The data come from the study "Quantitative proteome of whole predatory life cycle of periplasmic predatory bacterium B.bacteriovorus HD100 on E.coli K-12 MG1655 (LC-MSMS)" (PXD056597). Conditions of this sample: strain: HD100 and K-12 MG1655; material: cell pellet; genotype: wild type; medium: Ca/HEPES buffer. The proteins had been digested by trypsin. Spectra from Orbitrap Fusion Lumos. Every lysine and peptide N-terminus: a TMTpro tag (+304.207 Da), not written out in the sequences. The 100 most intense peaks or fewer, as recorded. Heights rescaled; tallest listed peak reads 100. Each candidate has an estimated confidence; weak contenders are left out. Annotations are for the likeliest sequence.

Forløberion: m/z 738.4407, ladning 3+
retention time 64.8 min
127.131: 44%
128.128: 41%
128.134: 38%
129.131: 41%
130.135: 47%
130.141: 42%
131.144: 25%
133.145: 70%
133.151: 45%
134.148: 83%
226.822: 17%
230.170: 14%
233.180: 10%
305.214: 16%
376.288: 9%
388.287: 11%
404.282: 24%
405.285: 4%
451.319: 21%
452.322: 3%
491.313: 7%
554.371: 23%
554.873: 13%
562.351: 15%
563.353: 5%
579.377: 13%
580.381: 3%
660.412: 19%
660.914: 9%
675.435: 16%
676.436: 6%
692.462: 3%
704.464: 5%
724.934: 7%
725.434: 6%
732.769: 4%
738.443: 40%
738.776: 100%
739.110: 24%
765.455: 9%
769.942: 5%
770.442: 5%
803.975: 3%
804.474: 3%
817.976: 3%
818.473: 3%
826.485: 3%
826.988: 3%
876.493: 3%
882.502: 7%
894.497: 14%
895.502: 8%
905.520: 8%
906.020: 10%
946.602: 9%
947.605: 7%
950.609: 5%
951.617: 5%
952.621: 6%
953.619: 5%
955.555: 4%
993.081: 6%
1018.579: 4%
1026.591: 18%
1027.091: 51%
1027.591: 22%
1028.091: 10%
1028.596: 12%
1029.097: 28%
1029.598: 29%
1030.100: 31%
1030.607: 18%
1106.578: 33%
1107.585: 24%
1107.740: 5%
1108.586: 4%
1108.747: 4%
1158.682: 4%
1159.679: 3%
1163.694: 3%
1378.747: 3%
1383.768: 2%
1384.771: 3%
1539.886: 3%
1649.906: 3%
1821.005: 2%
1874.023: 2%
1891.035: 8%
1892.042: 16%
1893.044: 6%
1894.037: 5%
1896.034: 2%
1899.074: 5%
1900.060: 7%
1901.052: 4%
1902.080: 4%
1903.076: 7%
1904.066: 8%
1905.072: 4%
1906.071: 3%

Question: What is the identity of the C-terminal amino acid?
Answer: The residue is lysine (K).

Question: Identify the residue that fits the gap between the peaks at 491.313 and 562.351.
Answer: Here the gap is 71.038, a match for alanine (A) with its residue mass of 71.037.

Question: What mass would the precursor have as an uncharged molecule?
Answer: Neutral mass = 3 × (m/z − 1.00728) = 2212.300 Da.

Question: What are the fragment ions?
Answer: 451.319 (y1 +K), 579.377 (y2 +Q), 765.455 (y3 +W), 894.497 (y4 +E), 1106.578 (y6 +PD), 769.942 (y7++ +K), 826.485 (y8++ +I), 905.520 (y10++ +SA), 404.282 (b1 +V), 491.313 (b2 +S), 562.351 (b3 +A), 675.435 (b4 +I), 1107.740 (b5 +K), 554.371 (b5++), 660.412 (b7++ +PD), 724.934 (b8++ +E), 817.976 (b9++ +W), 876.493 (y4-H2O), 376.288 (a1), 732.769 (parent-NH3+++), 738.443 (parent+++), 704.464 (int(SAIK)), 305.214 (whole tag), 127.131 (reporter ion), 128.128 (reporter ion), 128.134 (reporter ion), 129.131 (reporter ion), 130.135 (reporter ion), 130.141 (reporter ion), 131.144 (reporter ion), 133.145 (reporter ion), 133.151 (reporter ion), 134.148 (reporter ion), 405.285 (b1 isotope), 452.322 (y1 isotope), 554.873 (b5++ isotope), 563.353 (b3 isotope), 580.381 (y2 isotope), 660.914 (b7++ isotope), 676.436 (b4 isotope), 725.434 (b8++ isotope), 738.776 (parent+++ isotope), 739.110 (parent+++ 2nd isotope), 770.442 (y7++ isotope), 818.473 (b9++ isotope), 826.988 (y8++ isotope), 895.502 (y4 isotope), 906.020 (y10++ isotope), 1107.585 (y6 isotope), 1108.586 (y6 2nd isotope), 1108.747 (b5 isotope)

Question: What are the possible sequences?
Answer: VSAIKPDEWQK
ID confidence: 0.99